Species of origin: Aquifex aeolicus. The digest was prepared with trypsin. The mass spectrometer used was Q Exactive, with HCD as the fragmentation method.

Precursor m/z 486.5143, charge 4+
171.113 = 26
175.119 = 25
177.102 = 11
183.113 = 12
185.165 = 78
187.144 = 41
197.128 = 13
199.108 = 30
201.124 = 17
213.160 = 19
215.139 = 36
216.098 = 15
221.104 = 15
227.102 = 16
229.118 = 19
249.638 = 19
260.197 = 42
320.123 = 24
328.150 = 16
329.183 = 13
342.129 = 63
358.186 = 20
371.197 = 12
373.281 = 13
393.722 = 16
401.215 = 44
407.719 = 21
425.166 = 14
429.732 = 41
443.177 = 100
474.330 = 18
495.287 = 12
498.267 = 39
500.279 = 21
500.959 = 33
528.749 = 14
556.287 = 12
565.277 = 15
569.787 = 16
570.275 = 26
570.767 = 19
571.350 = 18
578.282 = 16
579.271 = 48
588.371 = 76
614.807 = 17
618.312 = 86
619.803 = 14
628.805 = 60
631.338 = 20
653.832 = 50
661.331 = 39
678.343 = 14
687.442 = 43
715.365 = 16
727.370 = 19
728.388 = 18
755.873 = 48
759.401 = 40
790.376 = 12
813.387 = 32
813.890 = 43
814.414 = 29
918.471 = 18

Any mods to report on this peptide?
The answer is no.

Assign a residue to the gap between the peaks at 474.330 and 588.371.
Difference 114.041, in line with asparagine (N) (residue mass 114.043).

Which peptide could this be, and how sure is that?
#1 TPEDPKHHGSAVVNTIIK (confident)

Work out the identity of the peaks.
y2 = 260.197 | y3 = 373.281 | y3++ = 187.144 | y4 = 474.330 | y5 = 588.371 | y6 = 687.442 | y14+++ = 500.959 | b2 = 199.108 | b3 = 328.150 | b4 = 443.177 | b11++ = 579.271 | b12++ = 628.805 | b13++ = 678.343 | y5-NH3 = 571.350 | b4-H2O = 425.166 | b12-H2O++ = 619.803 | a2 = 171.113 | int(GSA) = 216.098 | int(NTI) = 329.183 | int(PED) = 342.129

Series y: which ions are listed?
y2, y3, y4, y5, y6 and y14.

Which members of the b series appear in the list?
b2, b3, b4, b11, b12 and b13.

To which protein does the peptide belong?
Metallophosphoesterase TT1561-like domain-containing protein (aq_1956, O67769), residues 192 to 209.

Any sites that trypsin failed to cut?
The enzyme failed to cut after K6, giving a count of 1.